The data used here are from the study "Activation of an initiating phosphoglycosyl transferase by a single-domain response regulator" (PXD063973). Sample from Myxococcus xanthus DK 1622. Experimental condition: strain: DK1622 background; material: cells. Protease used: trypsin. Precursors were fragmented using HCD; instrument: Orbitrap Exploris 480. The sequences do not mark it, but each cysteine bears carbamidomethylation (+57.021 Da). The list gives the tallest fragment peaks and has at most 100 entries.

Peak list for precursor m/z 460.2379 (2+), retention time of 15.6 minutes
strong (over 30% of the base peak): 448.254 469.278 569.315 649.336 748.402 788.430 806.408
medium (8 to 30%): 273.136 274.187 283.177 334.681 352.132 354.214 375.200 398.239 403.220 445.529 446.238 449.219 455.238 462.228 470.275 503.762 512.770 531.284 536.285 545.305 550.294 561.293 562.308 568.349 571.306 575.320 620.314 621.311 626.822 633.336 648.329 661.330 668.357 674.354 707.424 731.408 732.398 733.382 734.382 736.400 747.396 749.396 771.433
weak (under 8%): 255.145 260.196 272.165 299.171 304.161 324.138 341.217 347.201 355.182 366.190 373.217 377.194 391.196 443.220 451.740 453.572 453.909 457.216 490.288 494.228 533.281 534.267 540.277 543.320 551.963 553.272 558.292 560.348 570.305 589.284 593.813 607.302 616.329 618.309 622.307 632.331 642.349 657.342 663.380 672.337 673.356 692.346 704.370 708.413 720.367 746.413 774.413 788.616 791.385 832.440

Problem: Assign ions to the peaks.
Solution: 341.217 is y3+, 398.239 is y4+, 469.278 is y5+, 568.349 is y6+, 731.408 is y7+, 788.430 is y8+, 352.132 is b3+, 324.138 is a3+, 283.177 is int GPK, 354.214 is int AGPK, 391.196 is int GYVA

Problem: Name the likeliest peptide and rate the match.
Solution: MGYVAGPKP [high, 99%]

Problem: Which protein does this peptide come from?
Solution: Aminotransferase (MXAN_3386, Q1D6Z0), residues 245 to 253.

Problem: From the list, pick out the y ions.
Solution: y3, y4, y5, y6, y7 and y8.

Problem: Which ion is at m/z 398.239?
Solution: Identity of m/z 398.239: y4+ - the last 4 residues (GPKP), charge 1+.